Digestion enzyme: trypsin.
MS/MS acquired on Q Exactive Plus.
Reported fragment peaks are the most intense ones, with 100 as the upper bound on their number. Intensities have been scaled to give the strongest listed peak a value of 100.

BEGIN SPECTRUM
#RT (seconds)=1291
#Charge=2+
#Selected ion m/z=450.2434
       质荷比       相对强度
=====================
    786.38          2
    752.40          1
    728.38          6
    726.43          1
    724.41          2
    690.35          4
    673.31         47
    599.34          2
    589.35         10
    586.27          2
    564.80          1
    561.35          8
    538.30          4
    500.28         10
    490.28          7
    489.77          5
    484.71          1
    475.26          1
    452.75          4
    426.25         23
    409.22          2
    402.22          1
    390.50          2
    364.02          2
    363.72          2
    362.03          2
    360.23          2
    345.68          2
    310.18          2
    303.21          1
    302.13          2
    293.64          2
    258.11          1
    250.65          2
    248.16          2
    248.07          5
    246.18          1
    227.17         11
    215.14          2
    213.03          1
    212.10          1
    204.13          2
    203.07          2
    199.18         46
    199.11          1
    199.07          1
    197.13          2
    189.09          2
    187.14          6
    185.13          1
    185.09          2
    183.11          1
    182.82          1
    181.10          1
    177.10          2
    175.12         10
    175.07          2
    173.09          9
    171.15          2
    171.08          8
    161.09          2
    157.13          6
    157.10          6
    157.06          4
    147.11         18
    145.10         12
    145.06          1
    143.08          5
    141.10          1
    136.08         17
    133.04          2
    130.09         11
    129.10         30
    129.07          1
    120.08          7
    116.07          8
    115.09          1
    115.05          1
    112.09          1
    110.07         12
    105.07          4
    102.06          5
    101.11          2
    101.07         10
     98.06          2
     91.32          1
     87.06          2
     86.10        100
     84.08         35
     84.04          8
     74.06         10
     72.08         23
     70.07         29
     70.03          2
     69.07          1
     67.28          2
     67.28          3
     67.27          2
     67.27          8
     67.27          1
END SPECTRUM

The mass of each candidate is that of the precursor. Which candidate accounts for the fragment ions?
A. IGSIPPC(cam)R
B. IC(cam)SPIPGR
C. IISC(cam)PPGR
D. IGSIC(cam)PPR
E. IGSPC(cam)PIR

Answer: C

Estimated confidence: 0.99
Assigned peaks:
mz,ion
70.07,imm. P
86.10,imm. L/I
112.09,imm. R-NH3
133.04,imm. C(cam)
175.12,y1
199.18,a2
227.17,b2
293.64,y5++
409.22,y4-NH3
426.25,y4
586.27,y5
673.31,y6
786.38,y7